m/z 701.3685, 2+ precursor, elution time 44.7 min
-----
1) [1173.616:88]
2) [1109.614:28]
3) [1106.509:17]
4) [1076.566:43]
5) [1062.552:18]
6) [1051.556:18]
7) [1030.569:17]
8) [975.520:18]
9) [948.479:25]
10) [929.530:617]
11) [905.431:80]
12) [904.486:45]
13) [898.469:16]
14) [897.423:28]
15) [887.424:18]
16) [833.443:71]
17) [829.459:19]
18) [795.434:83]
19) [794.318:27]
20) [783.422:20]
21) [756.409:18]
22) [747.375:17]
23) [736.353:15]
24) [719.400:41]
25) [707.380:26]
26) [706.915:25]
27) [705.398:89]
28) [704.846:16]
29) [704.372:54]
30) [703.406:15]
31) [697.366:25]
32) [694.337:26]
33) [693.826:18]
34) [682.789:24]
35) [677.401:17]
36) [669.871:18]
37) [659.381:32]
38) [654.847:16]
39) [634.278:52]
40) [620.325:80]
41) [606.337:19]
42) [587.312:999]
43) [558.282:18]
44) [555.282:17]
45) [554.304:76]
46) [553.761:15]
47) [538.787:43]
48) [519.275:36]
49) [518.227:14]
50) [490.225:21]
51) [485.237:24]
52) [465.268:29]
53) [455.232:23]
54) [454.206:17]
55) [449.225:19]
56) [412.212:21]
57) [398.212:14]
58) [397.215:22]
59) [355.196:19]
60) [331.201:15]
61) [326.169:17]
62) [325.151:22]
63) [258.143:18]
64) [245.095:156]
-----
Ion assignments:
519.275: y5
620.325: y6 +T
719.400: y7 +V
929.530: y9 +PL
465.268: y9 2+
1076.566: y10 +M(+15.99)
538.787: y10 2+
1173.616: y11 +P
587.312: y11 2+
326.169: b3 +DIP
258.143: y2-H2O
1109.614: y11-CH4SO
245.095: internal PM(+15.99)
455.232: internal IPM(+15.99)P
554.304: internal PM(+15.99)PLV
First choice: DIPM(+15.99)PLVTSGVEK
P(correct): 99%
Other candidates: n/a
PTMs: oxidation on M4
Elemental formula: C61H104N14O21S
Intensity explained: 64%
Backbone bonds with an ion: 6 of 12
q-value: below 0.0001
Order not fixed by the main ion series: D1-I2, P5-L6, S9-K13

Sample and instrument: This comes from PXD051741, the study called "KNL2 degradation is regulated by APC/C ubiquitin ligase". Source organism: Arabidopsis thaliana. Sample conditions: extract: IgG bead affinity purification, in-gel tryptic digest. Proteins were subjected to digestion with trypsin. The instrument in this experiment was maXis.